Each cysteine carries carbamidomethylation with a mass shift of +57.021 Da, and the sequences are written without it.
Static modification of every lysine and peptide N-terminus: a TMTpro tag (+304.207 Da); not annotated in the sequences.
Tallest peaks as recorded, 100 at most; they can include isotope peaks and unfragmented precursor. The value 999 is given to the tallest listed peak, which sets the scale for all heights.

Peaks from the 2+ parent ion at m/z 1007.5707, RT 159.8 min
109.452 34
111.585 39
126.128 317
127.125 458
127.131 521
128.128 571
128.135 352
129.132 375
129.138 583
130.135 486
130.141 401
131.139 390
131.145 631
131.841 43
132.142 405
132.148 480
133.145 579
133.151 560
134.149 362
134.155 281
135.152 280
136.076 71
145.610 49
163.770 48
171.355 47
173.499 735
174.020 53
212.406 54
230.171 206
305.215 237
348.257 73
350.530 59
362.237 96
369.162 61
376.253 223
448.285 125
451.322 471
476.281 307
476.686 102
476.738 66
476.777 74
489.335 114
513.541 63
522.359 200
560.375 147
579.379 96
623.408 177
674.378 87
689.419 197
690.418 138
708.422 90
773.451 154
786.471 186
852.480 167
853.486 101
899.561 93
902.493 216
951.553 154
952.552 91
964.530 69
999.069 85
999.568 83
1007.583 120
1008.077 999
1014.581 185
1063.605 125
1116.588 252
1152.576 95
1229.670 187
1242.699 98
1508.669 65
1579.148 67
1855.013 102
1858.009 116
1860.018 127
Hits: {"ALAEYVVQQEGAK": 0.90}
Mods: only the fixed ones; Chemical formula: C78[13C]14H150N18[15N]4O27; Error: -6.1 ppm; Bonds covered: 11 of 12; Organism: Mus musculus; Measured neutral mass: 2013.127 Da
Fragment assignments: [(126.13, "tag reporter"), (127.13, "tag reporter"), (127.13, "tag reporter"), (128.13, "tag reporter"), (128.14, "tag reporter"), (129.13, "tag reporter"), (129.14, "tag reporter"), (130.14, "tag reporter"), (130.14, "tag reporter"), (131.14, "tag reporter"), (131.15, "tag reporter"), (132.14, "tag reporter"), (132.15, "tag reporter"), (133.15, "tag reporter"), (133.15, "tag reporter"), (134.15, "tag reporter"), (134.16, "tag reporter"), (135.15, "tag reporter"), (136.08, "Y immonium"), (305.22, "intact tag"), (348.26, "a(1)"), (376.25, "b(1)"), (451.32, "y(1)"), (489.34, "b(2)"), (522.36, "y(2)"), (560.38, "b(3)"), (579.38, "y(3)"), (689.42, "b(4)"), (690.42, "b(4) 13C"), (708.42, "y(4)"), (852.48, "b(5)"), (853.49, "b(5) 13C"), (951.55, "b(6)"), (952.55, "b(6) 13C"), (964.53, "y(6)"), (999.07, "p-NH3++"), (999.57, "p-NH3++ 13C"), (1007.58, "p++"), (1063.61, "y(7)")]
Likely interfering peptide: GNPTVEVDLYTAK (2+), giving b(2) 476.28, y(3) 623.41, b(4) 674.38, b(5) 773.45, y(4) 786.47, y(5) 899.56, b(6) 902.49, y(6) 1014.58, b(8) 1116.59, b(9) 1229.67, y(8) 1242.70

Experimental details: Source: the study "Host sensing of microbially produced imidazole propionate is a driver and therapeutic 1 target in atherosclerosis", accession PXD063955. The sample derives from Mus musculus. Protease used: trypsin. Note that the data were acquired on Orbitrap Fusion with HCD fragmentation.